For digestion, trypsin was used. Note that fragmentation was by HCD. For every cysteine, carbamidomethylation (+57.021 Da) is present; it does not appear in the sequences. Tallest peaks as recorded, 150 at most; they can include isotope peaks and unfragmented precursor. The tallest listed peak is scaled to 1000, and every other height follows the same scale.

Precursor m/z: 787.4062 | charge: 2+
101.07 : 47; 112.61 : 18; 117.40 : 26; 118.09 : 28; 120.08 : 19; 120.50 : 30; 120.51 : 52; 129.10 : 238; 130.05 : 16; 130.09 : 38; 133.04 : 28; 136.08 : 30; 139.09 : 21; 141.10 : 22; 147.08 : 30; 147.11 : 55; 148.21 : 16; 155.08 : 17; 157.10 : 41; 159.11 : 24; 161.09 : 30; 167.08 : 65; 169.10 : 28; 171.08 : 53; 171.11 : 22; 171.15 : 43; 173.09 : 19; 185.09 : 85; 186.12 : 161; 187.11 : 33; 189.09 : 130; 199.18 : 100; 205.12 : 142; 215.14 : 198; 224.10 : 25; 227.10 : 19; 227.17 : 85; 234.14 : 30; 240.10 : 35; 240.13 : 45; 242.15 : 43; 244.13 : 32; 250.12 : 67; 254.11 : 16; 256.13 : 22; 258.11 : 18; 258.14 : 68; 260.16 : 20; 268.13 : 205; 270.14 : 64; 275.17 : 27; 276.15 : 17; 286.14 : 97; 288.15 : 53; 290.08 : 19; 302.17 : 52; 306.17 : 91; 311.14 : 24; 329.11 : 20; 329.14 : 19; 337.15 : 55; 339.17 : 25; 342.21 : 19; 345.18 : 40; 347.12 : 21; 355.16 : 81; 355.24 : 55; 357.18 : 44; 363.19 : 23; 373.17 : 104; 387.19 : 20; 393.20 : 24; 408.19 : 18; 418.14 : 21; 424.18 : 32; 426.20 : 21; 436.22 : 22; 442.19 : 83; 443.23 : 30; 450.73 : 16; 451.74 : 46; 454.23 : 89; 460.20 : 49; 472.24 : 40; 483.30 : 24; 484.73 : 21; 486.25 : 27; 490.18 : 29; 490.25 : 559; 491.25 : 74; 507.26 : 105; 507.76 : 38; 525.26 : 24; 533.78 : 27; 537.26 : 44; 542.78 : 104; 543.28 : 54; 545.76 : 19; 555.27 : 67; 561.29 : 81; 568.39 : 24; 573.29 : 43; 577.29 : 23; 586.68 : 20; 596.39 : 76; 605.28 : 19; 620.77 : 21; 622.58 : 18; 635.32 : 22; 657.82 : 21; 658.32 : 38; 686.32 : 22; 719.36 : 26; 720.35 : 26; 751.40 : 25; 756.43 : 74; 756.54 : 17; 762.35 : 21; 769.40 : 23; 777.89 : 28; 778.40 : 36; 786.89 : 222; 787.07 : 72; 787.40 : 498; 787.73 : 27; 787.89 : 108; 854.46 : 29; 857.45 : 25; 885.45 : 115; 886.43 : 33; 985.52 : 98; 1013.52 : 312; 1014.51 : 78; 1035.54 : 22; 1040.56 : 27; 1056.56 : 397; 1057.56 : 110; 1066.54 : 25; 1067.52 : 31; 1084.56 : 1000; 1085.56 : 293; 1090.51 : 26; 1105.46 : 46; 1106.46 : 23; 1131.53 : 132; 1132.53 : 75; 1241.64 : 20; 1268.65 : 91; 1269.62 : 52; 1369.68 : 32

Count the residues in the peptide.
Peptide length = 14 residues.

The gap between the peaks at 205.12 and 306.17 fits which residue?
They sit 101.05 apart, and that matches threonine (T) (residue mass 101.05).

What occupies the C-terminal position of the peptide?
The residue is valine (V).

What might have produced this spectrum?
- VVRQLCEQAPSTSV (confidence 0.99)

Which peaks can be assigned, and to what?
Q immonium	101.07
y1	118.09
C(cam) immonium	133.04
internal AP-CO	141.10
internal PS-CO	157.10
internal ST-CO	161.09
internal PS-H2O	167.08
internal AP	169.10
internal ST-H2O	171.08
a2	171.15
internal PS	185.09
y2-H2O	187.11
internal ST	189.09
y2	205.12
internal EQ-H2O	240.10
internal QL	242.15
internal APS	256.13
internal EQ	258.11
internal PST-H2O	268.13
internal PST	286.14
y3-H2O	288.15
y3	306.17
internal EQA-H2O	311.14
internal EQA	329.14
b3	355.24
internal APST	357.18
internal PSTS	373.17
y4	393.20
internal CEQ	418.14
internal EQAP	426.20
b7++	443.23
y5-H2O	472.24
b4	483.30
y5	490.25
y5 isotope	491.25
b8++	507.26
b8++ isotope	507.76
b9-H2O++	533.78
b9++	542.78
b9++ isotope	543.28
y6	561.29
b5	596.39
b13-NH3++	720.35
b6	756.43
prec-H2O++	778.40
b7	885.45
a8	985.52
b8	1013.52
b8 isotope	1014.51
a9	1056.56
a9 isotope	1057.56
b9-H2O	1066.54
b9-NH3	1067.52
b9	1084.56
b9 isotope	1085.56
b11	1268.65
b12	1369.68